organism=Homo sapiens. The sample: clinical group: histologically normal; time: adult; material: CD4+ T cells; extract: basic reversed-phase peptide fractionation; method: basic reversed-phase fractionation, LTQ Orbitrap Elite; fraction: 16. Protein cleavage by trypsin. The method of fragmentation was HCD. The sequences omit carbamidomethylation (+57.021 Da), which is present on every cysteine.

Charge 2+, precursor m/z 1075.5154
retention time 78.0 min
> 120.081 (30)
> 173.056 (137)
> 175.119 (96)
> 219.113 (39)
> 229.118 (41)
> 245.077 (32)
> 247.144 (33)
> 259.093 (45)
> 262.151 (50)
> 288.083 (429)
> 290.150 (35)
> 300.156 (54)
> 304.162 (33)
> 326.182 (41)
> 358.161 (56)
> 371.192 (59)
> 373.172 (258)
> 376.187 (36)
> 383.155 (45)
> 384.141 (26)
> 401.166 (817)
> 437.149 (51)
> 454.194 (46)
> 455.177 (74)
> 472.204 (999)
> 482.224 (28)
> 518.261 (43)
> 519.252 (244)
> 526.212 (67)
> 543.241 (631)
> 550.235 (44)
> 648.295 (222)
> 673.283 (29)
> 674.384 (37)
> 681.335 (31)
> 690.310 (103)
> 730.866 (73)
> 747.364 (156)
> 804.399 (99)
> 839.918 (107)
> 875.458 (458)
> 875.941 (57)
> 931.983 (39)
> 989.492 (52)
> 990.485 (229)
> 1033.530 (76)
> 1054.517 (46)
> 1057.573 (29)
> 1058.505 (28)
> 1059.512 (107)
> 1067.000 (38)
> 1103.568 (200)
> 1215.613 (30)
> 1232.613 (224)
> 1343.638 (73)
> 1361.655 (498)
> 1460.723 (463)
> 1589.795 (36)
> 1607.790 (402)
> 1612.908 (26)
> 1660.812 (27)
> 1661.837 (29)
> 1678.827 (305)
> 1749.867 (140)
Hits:
* (carb)-EDLAAFVEELDKVESQER | 0.99
Mods: carbamylation on the N-terminus
Chemical formula: C91H144N24O36
Bonds covered: 16 of 17
Taxon: Homo sapiens
Measured neutral mass: 2149.016 Da
Order not shown by the fragments: S15-Q16
Annotated peaks: b4 (472.204); b3 (401.166); b5 (543.241); y11 (1361.655); y12 (1460.723); y7 (875.458); b2 (288.083); y13 (1607.790); y14 (1678.827); a3 (373.172); y4 (519.252); y8 (990.485); y10 (1232.613); y5 (648.295); y9 (1103.568); y6 (747.364); y15 (1749.867); b1 (173.056); y14²⁺ (839.918); b6 (690.310); y13²⁺ (804.399); y1 (175.119); y12²⁺ (730.866); y11-H2O (1343.638); DLAA internal (371.192); VEE internal (358.161); DLA internal (300.156); y17²⁺ (989.492); b4-H2O (454.194); b3-H2O (383.155); EE internal (259.093); DL internal (229.118); AF internal (219.113); y16²⁺ (931.983); prec-NH3²⁺ (1067.000); FVE internal (376.187); y13-H2O (1589.795); AAF internal (290.150); y2 (304.162); FV internal (247.144); y11²⁺ (681.335); F immonium (120.081); y14-H2O (1660.812)